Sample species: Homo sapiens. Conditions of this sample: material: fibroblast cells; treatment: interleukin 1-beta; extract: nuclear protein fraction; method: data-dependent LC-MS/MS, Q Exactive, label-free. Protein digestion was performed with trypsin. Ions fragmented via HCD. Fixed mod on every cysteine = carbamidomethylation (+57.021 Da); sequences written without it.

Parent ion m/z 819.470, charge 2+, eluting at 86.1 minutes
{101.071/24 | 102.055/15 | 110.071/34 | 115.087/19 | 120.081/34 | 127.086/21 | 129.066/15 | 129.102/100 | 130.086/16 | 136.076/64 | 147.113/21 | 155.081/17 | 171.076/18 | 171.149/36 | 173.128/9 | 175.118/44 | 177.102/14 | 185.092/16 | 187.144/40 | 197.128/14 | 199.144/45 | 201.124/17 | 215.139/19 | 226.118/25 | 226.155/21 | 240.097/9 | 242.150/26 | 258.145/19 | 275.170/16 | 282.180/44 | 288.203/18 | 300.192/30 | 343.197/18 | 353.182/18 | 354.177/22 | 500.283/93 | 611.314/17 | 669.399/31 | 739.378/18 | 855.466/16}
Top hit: VVTIQLQVQQPQQK isolated at M+1 (confidence 60%); else VVTIQLQ[+0.9840]VQQPQQK (confidence 15%); else VVTIQ[+0.9840]LQVQQPQQK (confidence 10%)
Species: Homo sapiens
Ions assigned (best match):
{101.071/24 "imm. Q" | 102.055/15 "?" | 110.071/34 "?" | 115.087/19 "?" | 120.081/34 "?" | 127.086/21 "?" | 129.066/15 "?" | 129.102/100 "y1-H2O" | 130.086/16 "y1-NH3" | 136.076/64 "?" | 147.113/21 "y1" | 155.081/17 "?" | 171.076/18 "?" | 171.149/36 "a2" | 173.128/9 "?" | 175.118/44 "?" | 177.102/14 "?" | 185.092/16 "?" | 187.144/40 "?" | 197.128/14 "?" | 199.144/45 "b2" | 201.124/17 "?" | 215.139/19 "?" | 226.118/25 "?" | 226.155/21 "?" | 240.097/9 "?" | 242.150/26 "?" | 258.145/19 "y2-NH3" | 275.170/16 "y2" | 282.180/44 "b3-H2O" | 288.203/18 "?" | 300.192/30 "b3" | 343.197/18 "int. TIQ" | 353.182/18 "?" | 354.177/22 "int. QQP" | 500.283/93 "y4" | 611.314/17 "y5-NH3" | 669.399/31 "?" | 739.378/18 "y6-NH3" | 855.466/16 "y7"}